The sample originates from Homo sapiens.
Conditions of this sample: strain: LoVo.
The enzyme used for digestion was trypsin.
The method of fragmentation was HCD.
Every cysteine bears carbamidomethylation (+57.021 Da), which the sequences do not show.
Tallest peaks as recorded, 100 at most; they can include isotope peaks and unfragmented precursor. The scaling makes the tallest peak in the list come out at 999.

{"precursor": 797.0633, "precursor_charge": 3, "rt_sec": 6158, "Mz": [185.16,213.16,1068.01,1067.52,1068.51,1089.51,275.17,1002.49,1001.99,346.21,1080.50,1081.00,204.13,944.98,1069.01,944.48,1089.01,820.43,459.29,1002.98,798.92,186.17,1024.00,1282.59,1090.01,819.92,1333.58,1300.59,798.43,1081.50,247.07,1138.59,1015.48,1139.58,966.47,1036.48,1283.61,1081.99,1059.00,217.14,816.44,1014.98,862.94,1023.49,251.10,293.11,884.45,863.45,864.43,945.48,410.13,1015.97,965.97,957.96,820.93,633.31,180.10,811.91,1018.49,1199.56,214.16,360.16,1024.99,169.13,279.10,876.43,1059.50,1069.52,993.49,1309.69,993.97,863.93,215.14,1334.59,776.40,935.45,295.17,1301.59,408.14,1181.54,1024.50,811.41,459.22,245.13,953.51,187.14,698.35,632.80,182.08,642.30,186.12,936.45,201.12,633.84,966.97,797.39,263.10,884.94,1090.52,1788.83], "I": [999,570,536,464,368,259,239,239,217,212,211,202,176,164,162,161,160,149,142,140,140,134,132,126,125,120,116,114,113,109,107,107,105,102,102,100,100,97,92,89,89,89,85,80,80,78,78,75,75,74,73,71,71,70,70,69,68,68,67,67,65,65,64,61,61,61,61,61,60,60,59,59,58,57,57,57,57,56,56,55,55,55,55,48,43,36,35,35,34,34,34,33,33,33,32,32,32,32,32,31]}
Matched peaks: 204.13 y2 +GK, 275.17 y3 +A, 346.21 y4 +A, 459.29 y5 +L, 816.44 y8 +EEV, 953.51 y9 +H, 1138.59 y11 +AN, 1309.69 y12 +K(carb), 776.40 y14^2+ +LE, 819.92 y15^2+ +S, 884.45 y16^2+ +E, 965.97 y17^2+ +Y, 1023.49 y18^2+ +D, 1089.01 y19^2+ +M, 213.16 b2 +VI, 459.22 b4 +MD, 1080.50 b9, 186.12 y2-H2O, 811.41 y15-NH3^2+, 1014.98 y18-NH3^2+, 185.16 a2, 201.12 internal SL, 217.14 internal IM-CO, 245.13 internal IM, 247.07 internal MD, 251.10 internal DY-CO, 279.10 internal DY, 293.11 internal YE, 360.16 internal IMD, 408.14 internal DYE, 410.13 internal MDY, 186.17 a2 iso1, 214.16 b2 iso1, 811.91 y15-NH3^2+ iso1, 820.43 y15^2+ iso1, 820.93 y15^2+ iso2, 884.94 y16^2+ iso1, 966.47 y17^2+ iso1, 966.97 y17^2+ iso2, 1015.48 y18-NH3^2+ iso1, 1081.50 b9 iso1, 1089.51 y19^2+ iso1, 1090.01 y19^2+ iso2, 1090.52 y19^2+ iso3
Interpretation: VIMDYESLEK(carb)ANHEEVLAAGK
Confidence: probable, 85%
Alternatives: (carb)-VIMDYESLEKANHEEVLAAGK (unlikely, 10%)
Same sequence; the site is what is uncertain.
Mods: carbamylation on K10
Calculated mass: 2388.1631 Da
Error: +2.1 ppm
Species: Homo sapiens
Neutral mass: 2388.168 Da